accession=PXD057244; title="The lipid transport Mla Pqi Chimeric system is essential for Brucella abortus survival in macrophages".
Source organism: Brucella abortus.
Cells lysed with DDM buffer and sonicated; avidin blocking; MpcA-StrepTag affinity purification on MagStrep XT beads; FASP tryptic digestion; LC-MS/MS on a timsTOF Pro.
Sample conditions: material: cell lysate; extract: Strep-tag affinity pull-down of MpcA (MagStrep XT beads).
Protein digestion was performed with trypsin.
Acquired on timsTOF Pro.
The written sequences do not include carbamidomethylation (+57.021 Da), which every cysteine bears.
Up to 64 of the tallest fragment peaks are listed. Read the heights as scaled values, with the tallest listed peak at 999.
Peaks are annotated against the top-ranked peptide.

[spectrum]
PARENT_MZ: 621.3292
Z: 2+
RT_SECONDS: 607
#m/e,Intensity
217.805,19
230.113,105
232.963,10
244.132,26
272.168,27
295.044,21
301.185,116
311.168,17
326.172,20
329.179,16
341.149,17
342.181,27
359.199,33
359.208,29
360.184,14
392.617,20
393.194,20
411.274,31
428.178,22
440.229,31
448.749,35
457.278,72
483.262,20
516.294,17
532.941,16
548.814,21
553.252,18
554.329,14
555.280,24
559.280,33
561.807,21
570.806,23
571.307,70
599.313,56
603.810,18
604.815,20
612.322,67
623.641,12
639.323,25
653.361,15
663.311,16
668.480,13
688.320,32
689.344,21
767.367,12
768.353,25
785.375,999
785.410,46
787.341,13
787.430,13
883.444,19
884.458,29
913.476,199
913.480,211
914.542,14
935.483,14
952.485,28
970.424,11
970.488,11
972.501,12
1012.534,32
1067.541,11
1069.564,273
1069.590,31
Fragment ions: y2 272.17, y3 359.20, y5 559.28, y6 688.32, y7 785.38, y7++ 393.19, y8 913.48, y9 1012.53, y10 1069.56, y11++ 570.81, b3 230.11, b4 329.18, b5 457.28, b6 554.33, b9 883.44, b10 970.49, b11 1067.54, y3-NH3 342.18, y7-H2O 767.37, y7-NH3 768.35, y11-H2O++ 561.81, b4-H2O 311.17, b10-H2O 952.49, a4 301.19, prec-H2O++ 612.32
Matches:
  TAGVKPEAESPR: 0.99
PTMs: none
Intensity explained: 68%
Bond coverage: 10 of 11
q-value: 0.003
Protein: Phage-related protein (BruAb1_1862, Q57B10)
Residues: 73-84
Taxon: Brucella abortus